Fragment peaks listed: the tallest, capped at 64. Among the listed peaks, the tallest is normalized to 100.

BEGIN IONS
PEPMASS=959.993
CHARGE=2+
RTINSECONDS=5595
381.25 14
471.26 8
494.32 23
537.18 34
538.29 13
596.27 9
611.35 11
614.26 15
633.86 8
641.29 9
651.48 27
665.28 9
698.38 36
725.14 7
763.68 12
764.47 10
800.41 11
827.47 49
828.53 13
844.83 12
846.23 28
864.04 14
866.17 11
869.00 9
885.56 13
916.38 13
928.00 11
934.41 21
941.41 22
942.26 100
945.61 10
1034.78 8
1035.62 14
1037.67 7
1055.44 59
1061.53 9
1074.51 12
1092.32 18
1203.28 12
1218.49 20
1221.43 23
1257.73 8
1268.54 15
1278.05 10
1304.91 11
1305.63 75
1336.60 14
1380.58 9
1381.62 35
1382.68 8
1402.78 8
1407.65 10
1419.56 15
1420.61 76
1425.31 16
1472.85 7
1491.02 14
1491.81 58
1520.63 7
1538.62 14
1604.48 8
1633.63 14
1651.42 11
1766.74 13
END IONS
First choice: LGGSLADSYLDEGFLLDK(+6)
How sure: secure
Intensity explained: 59%
Bonds covered: 12 of 17
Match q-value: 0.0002
From protein: T-complex protein 1 subunit beta (Cct2, P80314)
Stretches of unproven order: L1-L5, L16-D17
Annotation: {"381.25": "y3", "494.32": "y4", "641.29": "y5", "698.38": "y6", "827.47": "y7", "942.26": "y8", "1055.44": "y9", "1218.49": "y10", "1305.63": "y11", "1420.61": "y12", "1491.81": "y13", "614.26": "b7", "1092.32": "b11", "1221.43": "b12", "1538.62": "b15", "1766.74": "b17", "1037.67": "y9-H2O", "1402.78": "y12-H2O", "596.27": "b7-H2O", "1074.51": "b11-H2O", "1407.65": "b14-H2O", "1520.63": "b15-H2O", "1633.63": "b16-H2O", "471.26": "a6", "846.23": "b9-H2O or y15++", "828.53": "y7 isotope"}

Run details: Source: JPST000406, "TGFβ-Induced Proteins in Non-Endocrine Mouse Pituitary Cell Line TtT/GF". The sample derives from Mus musculus. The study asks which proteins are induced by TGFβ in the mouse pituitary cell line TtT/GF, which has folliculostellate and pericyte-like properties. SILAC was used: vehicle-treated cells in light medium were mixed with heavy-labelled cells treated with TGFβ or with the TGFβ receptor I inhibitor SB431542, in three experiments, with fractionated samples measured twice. Conditions of this sample: strain: TtT/GF; material: cultured cells; silac mix: vehicle (light) and SB431542 TGFβ receptor I inhibitor (heavy); fraction: fraction 2. The peptides come from proteins digested with trypsin. The instrument used was LTQ Orbitrap. Fragment masses are of low resolution, good to about 0.5 m/z.